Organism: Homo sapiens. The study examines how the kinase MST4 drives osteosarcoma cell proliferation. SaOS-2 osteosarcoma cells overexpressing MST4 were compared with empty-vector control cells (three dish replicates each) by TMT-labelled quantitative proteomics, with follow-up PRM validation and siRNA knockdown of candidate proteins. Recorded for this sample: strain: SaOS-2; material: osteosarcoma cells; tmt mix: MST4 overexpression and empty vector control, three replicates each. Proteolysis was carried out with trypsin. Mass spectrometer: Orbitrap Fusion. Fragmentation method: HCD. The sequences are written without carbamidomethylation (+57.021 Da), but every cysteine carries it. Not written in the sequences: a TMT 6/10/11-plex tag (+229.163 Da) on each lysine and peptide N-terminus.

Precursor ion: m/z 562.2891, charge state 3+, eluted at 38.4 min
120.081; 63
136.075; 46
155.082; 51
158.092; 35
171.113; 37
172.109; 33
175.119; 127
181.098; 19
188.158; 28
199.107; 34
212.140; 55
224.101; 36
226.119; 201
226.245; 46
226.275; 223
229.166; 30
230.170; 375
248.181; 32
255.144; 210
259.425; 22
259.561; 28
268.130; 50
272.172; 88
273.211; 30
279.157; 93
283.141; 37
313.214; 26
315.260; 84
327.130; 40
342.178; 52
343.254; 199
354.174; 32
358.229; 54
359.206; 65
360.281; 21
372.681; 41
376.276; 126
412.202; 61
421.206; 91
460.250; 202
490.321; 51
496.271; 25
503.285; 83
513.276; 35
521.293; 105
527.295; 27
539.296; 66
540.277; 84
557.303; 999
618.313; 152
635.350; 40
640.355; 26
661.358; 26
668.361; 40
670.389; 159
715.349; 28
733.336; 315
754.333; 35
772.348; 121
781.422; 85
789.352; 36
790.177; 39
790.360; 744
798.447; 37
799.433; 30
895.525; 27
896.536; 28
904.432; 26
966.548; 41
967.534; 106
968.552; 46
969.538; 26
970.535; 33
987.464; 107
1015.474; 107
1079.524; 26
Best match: LCDDGPQLPTSPR
Estimated confidence: 0.99
Molecular formula: C68[13C]4H118N19[15N]O24S; Theoretical neutral mass: 1683.8453 Da; Precursor error: +0.1 ppm; Cleavages seen: 12 of 12; Protein: Vinexin (SORBS3, O60504); Protein positions: 520-532; Precursor neutral mass: 1683.845 Da
Annotated peaks:
* 557.30 = y5
* 790.36 = b5
* 230.17 = whole tag
* 733.34 = b4
* 255.14 = y2-NH3
* 460.25 = y4
* 226.12 = int(PQ)
* 343.25 = b1
* 670.39 = y6
* 618.31 = b3
* 175.12 = y1
* 772.35 = b5-H2O
* 1015.47 = b7
* 279.16 = y5 2+
* 272.17 = y2
* 781.42 = y7-NH3
* 540.28 = y5-NH3
* 315.26 = a1
* 503.29 = b2
* 539.30 = y5-H2O
* 359.21 = y3
* 342.18 = y3-NH3
* 155.08 = int(GP)
* 171.11 = int(PT-CO)
* 283.14 = int(GPQ)
* 798.45 = y7
* 158.09 = y1-NH3
* 199.11 = int(PT)
* 181.10 = int(PT-H2O)